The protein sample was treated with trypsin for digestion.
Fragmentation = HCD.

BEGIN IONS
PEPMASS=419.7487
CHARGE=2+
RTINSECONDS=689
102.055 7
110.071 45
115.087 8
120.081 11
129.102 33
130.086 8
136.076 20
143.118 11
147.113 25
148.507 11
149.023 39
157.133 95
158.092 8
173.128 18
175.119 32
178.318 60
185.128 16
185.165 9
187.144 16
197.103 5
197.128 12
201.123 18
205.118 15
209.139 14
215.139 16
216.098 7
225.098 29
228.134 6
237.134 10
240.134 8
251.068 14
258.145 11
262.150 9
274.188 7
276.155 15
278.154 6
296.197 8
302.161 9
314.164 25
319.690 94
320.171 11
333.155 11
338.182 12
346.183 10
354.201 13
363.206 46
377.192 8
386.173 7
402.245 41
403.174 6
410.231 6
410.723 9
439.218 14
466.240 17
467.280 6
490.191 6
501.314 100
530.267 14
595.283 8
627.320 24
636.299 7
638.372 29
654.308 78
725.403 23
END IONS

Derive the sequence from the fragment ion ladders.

With a charge of 2+, the precursor at m/z 419.7487 amounts to 837.483 Da as a neutral molecule.

y ions in order from the C-terminus, measured from water plus a proton (19.018):
y1 175.119: +156.101 = R
y2 274.188: +99.069 = V
y3 402.245: +128.057 = Q
y4 501.314: +99.069 = V
y5 638.372: +137.058 = H
y6 725.403: +87.031 = S
Intact peptide (MH+) less the final y ion: 113.09 = L/I

b series, N-terminal end first, starting from the mass of a proton (1.007):
b2 201.123: +200.116 = a gap (could be L/I + S, or T + V, in either order)
b3 338.182: +137.059 = H

Matched peptide: LSHVQVR. Calculated mass: 837.482 Da. Note that the steps do not separate L from I.

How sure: 99%
Assignments: 501.314 (y4), 319.690 (y5(2+)), 363.206 (y6(2+)), 110.071 (imm(H)), 402.245 (y3), 175.119 (y1), 638.372 (y5), 725.403 (y6), 201.123 (b2), 173.128 (a2), 354.201 (y6-H2O(2+)), 338.182 (b3), 320.171 (b3-H2O), 158.092 (y1-NH3), 274.188 (y2)